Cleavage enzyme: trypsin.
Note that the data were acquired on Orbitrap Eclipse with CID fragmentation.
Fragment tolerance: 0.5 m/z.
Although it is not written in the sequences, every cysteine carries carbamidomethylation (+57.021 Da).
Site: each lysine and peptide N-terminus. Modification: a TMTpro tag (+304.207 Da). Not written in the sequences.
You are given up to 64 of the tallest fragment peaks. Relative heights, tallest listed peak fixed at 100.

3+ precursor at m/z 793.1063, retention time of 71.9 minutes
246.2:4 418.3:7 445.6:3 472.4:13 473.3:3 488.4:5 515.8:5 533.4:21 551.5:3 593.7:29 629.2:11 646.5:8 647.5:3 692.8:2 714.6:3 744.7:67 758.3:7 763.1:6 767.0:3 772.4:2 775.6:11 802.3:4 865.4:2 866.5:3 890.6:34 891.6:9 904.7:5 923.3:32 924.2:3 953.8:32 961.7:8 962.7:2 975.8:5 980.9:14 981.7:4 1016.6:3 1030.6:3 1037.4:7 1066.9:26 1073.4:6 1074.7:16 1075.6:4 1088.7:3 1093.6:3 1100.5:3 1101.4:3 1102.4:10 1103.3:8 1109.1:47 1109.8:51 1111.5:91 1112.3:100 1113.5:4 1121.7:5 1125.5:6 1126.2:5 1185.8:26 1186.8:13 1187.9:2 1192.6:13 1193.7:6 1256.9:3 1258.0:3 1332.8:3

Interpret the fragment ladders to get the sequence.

For the precursor at m/z 793.1063 in charge state 3+, the neutral mass is 2376.297 Da.

In the y series, reading runs from the C-terminus and begins at water plus a proton (19.018):
y2 246.2: +227.2 = a gap that could be A + R, or L/I + N, or Q + V
y4 472.4: +226.2 = a gap that could be E + P, or L/I + L/I
y5 904.7: +432.3 = K(+304.21)
y6 975.8: +71.1 = A
y7 1088.7: +112.9 = L/I
y8 1185.8: +97.1 = P
y9 1256.9: +71.1 = A
Subtract the last y ion from the whole peptide (MH+): 1120.4 = a gap, left open

Start at 1.007 (a proton) and follow the b series from the N-terminus:
b1 418.3: +417.3 = L/I with the terminal +304.21
b2 533.4: +115.1 = D
b3 646.5: +113.1 = L/I
b4 775.6: +129.1 = E
b5 890.6: +115.0 = D
b6 961.7: +71.1 = A
b7 1121.7: +160.0 = C(+57.02)
b8 1192.6: +70.9 = A

From these steps alone: LDLEDACAPLAK[gap 226.2][gap 227.2]. I and L are not distinguished.

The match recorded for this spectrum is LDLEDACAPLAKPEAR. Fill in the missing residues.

PE weighs 226.095, for the gap of 226.2.
AR weighs 227.138, for the gap of 227.2.
The peptide's calculated mass is 2376.297 Da.

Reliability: high, 99%
Annotated peaks: 246.2 [y2], 418.3 [b1], 472.4 [y4], 473.3 [y4 M+1], 488.4 [y6^2], 533.4 [b2], 593.7 [y8^2], 629.2 [y9^2], 646.5 [b3], 647.5 [b3 M+1], 744.7 [y11^2], 775.6 [b4], 866.5 [y13^2], 890.6 [b5], 891.6 [b5 M+1], 904.7 [y5], 923.3 [y14^2], 953.8 [b12^2], 961.7 [b6], 962.7 [b6 M+1], 975.8 [y6], 980.9 [y15^2], 1066.9 [b14^2], 1088.7 [y7], 1102.4 [b15^2], 1121.7 [b7], 1185.8 [y8], 1186.8 [y8 M+1], 1192.6 [b8], 1193.7 [b8 M+1], 1256.9 [y9], 1258.0 [y9 M+1]